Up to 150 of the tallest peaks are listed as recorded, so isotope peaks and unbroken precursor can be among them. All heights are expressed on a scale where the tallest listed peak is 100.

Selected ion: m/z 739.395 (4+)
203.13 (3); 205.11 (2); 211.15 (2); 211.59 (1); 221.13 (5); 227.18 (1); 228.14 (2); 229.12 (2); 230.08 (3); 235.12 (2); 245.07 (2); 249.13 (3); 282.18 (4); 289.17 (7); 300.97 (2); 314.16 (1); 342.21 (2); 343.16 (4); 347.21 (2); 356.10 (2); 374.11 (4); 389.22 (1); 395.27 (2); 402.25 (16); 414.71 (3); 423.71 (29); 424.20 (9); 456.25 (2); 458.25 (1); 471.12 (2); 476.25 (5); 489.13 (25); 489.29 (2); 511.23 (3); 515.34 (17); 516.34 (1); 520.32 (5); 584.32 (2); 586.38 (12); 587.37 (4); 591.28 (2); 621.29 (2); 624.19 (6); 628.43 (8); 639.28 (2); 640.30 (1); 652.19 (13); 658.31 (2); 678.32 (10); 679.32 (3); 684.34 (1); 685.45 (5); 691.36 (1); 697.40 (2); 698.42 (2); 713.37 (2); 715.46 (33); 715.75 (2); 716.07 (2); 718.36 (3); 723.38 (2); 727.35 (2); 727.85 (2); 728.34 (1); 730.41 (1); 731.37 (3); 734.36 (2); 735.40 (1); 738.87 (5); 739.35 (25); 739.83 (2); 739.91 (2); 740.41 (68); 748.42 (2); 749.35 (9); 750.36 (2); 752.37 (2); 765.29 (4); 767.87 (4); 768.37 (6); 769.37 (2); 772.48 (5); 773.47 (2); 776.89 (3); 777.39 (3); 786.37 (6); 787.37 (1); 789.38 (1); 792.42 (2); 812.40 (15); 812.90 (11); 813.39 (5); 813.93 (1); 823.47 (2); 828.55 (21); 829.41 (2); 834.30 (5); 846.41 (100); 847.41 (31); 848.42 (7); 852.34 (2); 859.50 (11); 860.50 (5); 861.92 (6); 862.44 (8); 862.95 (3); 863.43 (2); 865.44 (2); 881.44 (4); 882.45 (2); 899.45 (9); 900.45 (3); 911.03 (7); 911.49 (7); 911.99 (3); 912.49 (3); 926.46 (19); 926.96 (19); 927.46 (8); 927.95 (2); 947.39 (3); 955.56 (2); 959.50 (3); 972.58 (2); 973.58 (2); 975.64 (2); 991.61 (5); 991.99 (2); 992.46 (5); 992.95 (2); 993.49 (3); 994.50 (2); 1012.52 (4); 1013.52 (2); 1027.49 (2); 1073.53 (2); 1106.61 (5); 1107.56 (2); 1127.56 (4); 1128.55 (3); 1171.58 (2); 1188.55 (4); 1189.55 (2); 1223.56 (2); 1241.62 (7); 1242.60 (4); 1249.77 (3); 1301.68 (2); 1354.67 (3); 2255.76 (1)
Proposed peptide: [-17.0265]-QSPEHNLTHPELSVAVEMLSSVALINR
Estimated confidence: very high
Modifications: cyclisation to pyroglutamate on the N-terminus
Intensity explained: 21%
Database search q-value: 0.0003
From protein: Ras GTPase-activating-like protein IQGAP1 (IQGAP1, P46940)
Residues: 439-465
Taxon: Homo sapiens
Observed mass: 2953.551 Da
Order not shown by the fragments: Q1-H9, P10-S13, V16-E17, N26-R27
Peak labels: 289.17 y2, 343.16 b9^3, 402.25 y3, 515.34 y4, 516.34 y4+i, 586.38 y5, 587.37 y5+i, 685.45 y6, 727.35 b13^2, 727.85 b13^2+i, 767.87 b14-18^2, 768.37 b14-17^2, 772.48 y7, 776.89 b14^2, 777.39 b14^2+i, 812.40 b15^2, 812.90 b15^2+i, 859.50 y8, 860.50 y8+i, 926.46 b17^2, 926.96 b17^2+i, 927.46 b17^2+2i, 955.56 y9-17, 991.99 b18^2

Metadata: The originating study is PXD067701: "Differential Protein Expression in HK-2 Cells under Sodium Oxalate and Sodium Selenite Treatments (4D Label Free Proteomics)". Organism of origin: Homo sapiens. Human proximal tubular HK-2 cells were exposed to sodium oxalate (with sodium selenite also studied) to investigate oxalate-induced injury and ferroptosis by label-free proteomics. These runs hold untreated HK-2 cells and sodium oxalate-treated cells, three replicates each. Sample details: strain: HK-2; material: cells; treatment: sodium oxalate. Proteins were proteolysed with trypsin. Fragmentation was carried out by HCD, with Q Exactive as the instrument.